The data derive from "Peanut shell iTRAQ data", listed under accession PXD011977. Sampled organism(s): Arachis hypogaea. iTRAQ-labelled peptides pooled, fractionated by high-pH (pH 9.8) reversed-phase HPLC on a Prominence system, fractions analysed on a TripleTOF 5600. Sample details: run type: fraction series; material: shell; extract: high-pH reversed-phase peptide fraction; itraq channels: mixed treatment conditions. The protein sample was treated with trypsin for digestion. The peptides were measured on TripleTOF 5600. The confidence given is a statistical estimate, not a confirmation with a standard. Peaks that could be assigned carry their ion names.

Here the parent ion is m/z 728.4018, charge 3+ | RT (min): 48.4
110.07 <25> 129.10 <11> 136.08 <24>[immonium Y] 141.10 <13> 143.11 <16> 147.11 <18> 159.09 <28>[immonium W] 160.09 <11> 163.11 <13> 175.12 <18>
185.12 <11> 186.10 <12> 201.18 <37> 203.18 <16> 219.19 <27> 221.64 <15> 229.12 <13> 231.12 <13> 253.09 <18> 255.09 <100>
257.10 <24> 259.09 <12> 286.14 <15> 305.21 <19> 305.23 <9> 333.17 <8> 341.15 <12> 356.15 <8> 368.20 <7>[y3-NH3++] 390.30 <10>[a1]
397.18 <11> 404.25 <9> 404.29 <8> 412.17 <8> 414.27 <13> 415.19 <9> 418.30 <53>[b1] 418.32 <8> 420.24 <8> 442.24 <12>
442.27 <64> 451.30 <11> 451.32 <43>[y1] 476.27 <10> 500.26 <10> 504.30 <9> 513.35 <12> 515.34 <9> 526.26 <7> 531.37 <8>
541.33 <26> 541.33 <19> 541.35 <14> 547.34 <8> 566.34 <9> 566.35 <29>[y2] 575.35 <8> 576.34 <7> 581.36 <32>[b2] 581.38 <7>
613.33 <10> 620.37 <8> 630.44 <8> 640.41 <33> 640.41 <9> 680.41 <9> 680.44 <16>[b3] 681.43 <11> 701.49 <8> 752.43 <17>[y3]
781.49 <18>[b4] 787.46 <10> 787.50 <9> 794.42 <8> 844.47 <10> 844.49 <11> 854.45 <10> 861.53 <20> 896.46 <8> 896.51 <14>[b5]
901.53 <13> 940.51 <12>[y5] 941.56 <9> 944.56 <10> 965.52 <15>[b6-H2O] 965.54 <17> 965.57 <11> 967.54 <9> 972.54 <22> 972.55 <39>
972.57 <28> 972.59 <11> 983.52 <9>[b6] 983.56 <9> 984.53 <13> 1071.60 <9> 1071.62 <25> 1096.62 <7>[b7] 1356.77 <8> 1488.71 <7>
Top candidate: [iTRAQ8plex]-LYVTN[Deamidated]SLFSTWDK[iTRAQ8plex]
Confidence: confident, 98%
Modified residues: an iTRAQ 8-plex tag on the N-terminus, deamidation on N5 and an iTRAQ 8-plex tag on K13
Calculated mass: 2182.1771 Da
Precursor error: +2.9 ppm
Share of listed intensity explained: 21%
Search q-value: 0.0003
Neutral mass: 2182.184 Da